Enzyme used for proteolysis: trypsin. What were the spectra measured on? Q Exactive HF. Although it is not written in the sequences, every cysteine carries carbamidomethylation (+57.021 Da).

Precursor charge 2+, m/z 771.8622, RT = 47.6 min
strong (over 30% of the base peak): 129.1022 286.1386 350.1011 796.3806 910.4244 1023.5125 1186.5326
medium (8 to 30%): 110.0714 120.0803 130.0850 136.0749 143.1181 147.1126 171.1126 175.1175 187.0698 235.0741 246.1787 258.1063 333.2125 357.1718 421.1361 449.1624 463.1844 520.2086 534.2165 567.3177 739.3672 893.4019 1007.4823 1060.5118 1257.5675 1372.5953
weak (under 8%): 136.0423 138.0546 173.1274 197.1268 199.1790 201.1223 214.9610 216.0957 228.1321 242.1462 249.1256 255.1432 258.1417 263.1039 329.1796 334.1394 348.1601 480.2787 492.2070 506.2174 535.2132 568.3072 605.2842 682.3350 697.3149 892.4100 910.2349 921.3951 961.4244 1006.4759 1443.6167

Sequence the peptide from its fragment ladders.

The 2+ precursor at m/z 771.8622 corresponds to a neutral mass of 1541.710 Da.

Here is the y series, read from the C-terminus and starting from water plus a proton (19.018):
y1 147.1126: +128.0948 = K
y2 246.1787: +99.0661 = V
y3 333.2125: +87.0338 = S
y4 480.2787: +147.0662 = F
y5 567.3177: +87.0390 = S
y6 682.3350: +115.0173 = D
y7 739.3672: +57.0322 = G
y8 796.3806: +57.0134 = G
y9 910.4244: +114.0438 = N
y10 1023.5125: +113.0881 = L/I
y11 1186.5326: +163.0201 = M(+31.99)
y12 1257.5675: +71.0349 = A
y13 1372.5953: +115.0278 = D
y14 1443.6167: +71.0214 = A
The last y ion falls 99.10 short of MH+, which corresponds to V

b ladder, starting at 1.007 for a proton, read from the N-terminus:
b2 171.1126: +170.1053 = maybe A + V, or G + L/I; order not shown
b3 286.1386: +115.0260 = D
b4 357.1718: +71.0332 = A
b5 520.2086: +163.0368 = M(+31.99)

Answer: the peptide is VADAM[+31.9898]INGGDSFSVK, with calculated mass 1541.703 Da. Note that the steps do not separate L from I.

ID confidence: 0.90
Fragment matches: 147.11 [y1 +K] | 246.18 [y2 +V] | 333.21 [y3 +S] | 480.28 [y4 +F] | 567.32 [y5 +S] | 682.34 [y6 +D] | 739.37 [y7 +G] | 796.38 [y8 +G] | 910.42 [y9 +N] | 1023.51 [y10 +I] | 1186.53 [y11 +M[+31.9898]] | 1257.57 [y12 +A] | 1372.60 [y13 +D] | 1443.62 [y14 +A] | 171.11 [b2 +VA] | 286.14 [b3 +D] | 357.17 [b4 +A] | 520.21 [b5 +M[+31.9898]] | 129.10 [y1-H2O] | 130.09 [y1-NH3] | 892.41 [y9-H2O] | 893.40 [y9-NH3] | 1006.48 [y10-NH3] | 143.12 [a2] | 258.14 [a3] | 329.18 [a4] | 492.21 [a5] | 187.07 [internal-AD] | 228.13 [internal-IN] | 235.07 [internal-AM[+31.9898]] | 258.11 [internal-ADA] | 348.16 [internal-AM[+31.9898]I] | 350.10 [internal-DAM[+31.9898]] | 421.14 [internal-ADAM[+31.9898]] | 463.18 [internal-DAM[+31.9898]I] | 120.08 [imm(F)]